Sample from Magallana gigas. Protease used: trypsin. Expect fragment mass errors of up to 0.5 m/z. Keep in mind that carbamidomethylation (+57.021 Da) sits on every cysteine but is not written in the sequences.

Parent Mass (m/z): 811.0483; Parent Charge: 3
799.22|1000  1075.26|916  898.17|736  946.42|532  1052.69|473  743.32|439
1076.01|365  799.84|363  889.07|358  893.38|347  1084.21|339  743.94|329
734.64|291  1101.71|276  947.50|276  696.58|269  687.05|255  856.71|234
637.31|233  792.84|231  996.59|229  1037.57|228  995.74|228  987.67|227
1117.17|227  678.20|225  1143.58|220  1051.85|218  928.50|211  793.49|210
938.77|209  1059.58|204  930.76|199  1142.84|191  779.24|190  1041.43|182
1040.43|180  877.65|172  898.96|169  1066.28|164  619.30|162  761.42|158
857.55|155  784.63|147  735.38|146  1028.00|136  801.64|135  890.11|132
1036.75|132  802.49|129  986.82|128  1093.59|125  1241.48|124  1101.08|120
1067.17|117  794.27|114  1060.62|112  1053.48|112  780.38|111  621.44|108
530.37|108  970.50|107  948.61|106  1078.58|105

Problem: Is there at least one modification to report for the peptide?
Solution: No modifications to list.

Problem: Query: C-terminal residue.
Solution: Lysine (K)

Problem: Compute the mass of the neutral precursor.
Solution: With 1.00728 as the proton mass, (m/z − 1.00728) × 3 = 2430.123 Da.

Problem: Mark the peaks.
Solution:
619.30  b(6)-H2O+
621.44  y(11)++
637.31  b(6)+
678.20  y(6)+
687.05  y(12)++
696.58  b(13)++
743.32  y(13)++
779.24  y(7)+
780.38  y(7)+ isotope
792.84  y(14)++
877.65  b(16)++
893.38  y(8)+
898.17  y(16)++
928.50  b(9)-H2O+
946.42  b(9)+
970.50  b(18)++
1028.00  b(19)++
1040.43  y(9)+
1059.58  b(10)+
1060.62  b(10)+ isotope
1078.58  b(20)++
1084.21  y(20)++
1241.48  y(11)+

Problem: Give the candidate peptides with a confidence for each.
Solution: {"TYGTDVPLVLMNSFNTDADTEK": 0.99}

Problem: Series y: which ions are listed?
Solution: y6, y7, y8, y9, y11, y12, y13, y14, y16 and y20.

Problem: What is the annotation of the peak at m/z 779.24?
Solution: The ion y(7)+ gives the peak at m/z 779.24; it corresponds to the last 7 residues (TDADTEK), charge 1+.